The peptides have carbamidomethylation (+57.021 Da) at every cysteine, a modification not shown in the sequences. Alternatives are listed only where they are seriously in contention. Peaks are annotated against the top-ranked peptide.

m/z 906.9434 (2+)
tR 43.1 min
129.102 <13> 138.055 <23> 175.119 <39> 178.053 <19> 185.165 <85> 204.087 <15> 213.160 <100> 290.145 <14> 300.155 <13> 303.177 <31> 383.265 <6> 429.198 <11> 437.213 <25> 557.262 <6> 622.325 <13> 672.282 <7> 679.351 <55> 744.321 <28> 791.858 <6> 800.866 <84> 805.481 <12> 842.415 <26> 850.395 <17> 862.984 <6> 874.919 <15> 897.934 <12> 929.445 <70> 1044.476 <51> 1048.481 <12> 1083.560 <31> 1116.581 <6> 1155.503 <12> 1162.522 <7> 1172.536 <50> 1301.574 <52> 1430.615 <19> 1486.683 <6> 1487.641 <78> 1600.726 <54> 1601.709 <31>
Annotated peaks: 175.119 y1; 185.165 a2; 213.160 b2; 290.145 y2; 300.155 int(LGQ[+0.9840]); 383.265 b4; 429.198 int(LGQ[+0.9840]E); 437.213 y3; 622.325 y5; 679.351 y6; 744.321 y13++; 791.858 y14-H2O++; 800.866 y14++; 842.415 y7; 850.395 y15++; 897.934 precursor-H2O++; 929.445 y8; 1044.476 y9; 1155.503 y10-NH3; 1172.536 y10; 1301.574 y11; 1430.615 y12; 1487.641 y13; 1600.726 y14
Proposed peptides: {"IVLGQ[+0.9840]EQDSYGGKFDR": "99%"}
Formula: C79H121N21O28
Calculated mass: 1811.8690 Da
Bond coverage: 14 of 15
Protein: Serum amyloid P-component (APCS, P02743)
Residues: 150-165
Residues whose order the peaks leave open: G12-K13

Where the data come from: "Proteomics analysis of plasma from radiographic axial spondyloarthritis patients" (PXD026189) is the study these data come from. Sample from Homo sapiens. The sample: material: depleted plasma; treatment: adalimumab; clinical group: axial spondyloarthritis, non-responder. Enzyme: trypsin. Instrument: Q Exactive HF.